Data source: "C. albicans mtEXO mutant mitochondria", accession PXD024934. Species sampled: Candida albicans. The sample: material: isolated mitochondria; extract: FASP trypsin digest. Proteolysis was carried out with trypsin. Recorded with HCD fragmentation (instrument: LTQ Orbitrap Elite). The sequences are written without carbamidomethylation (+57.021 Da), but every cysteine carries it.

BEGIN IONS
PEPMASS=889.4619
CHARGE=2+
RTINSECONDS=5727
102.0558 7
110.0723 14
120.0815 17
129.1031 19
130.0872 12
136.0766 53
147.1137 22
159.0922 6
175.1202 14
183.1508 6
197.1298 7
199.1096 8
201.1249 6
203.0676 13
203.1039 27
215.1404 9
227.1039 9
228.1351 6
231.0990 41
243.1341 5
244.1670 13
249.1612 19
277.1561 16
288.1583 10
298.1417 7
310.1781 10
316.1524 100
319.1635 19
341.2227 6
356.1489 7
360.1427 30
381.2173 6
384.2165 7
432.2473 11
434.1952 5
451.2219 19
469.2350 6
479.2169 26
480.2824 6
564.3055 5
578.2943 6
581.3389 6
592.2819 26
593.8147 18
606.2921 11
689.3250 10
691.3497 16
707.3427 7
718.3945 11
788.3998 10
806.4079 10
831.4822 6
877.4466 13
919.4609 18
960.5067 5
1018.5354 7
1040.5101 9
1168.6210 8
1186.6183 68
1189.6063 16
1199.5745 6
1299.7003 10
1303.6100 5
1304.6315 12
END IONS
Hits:
  SDLYLPEELHTVAYK, 99%
Mods: none
Mass error: +8.9 ppm
Bond coverage: 11 of 14
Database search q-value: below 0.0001
From protein: Alpha-MPP (MAS2, A0A1D8PN84)
Residues: 173-187
Measured neutral mass: 1776.909 Da
Residues whose order the peaks leave open: S1-D2, P6-E8
Explained peaks: 102.0558 (immonium E); 110.0723 (immonium H); 129.1031 (y1-H2O); 130.0872 (y1-NH3); 136.0766 (immonium Y); 147.1137 (y1); 199.1096 (internal-PE-CO); 201.1249 (internal-TV); 203.0676 (b2); 215.1404 (internal-EL-CO); 227.1039 (internal-PE); 243.1341 (internal-EL); 249.1612 (internal-LY-CO); 277.1561 (internal-LY); 288.1583 (a3); 298.1417 (b3-H2O); 310.1781 (y2); 316.1524 (b3); 356.1489 (internal-PEE); 381.2173 (y3); 451.2219 (a4); 469.2350 (internal-LPEE); 479.2169 (b4); 480.2824 (y4); 564.3055 (y5-NH3); 581.3389 (y5); 593.8147 (y10²⁺); 606.2921 (internal-PEELH); 707.3427 (internal-PEELHT); 718.3945 (y6); 831.4822 (y7); 1168.6210 (y10-H2O); 1186.6183 (y10); 1299.7003 (y11)
Apparently also in the isolation window: TEELNGNVDIVCIGDK, 2+, precursor 888.44. Ions: 231.0990 (b2); 319.1635 (y3); 360.1427 (b3); 432.2473 (y4); 592.2819 (y5); 691.3497 (y6); 919.4609 (y8); 1018.5354 (y9)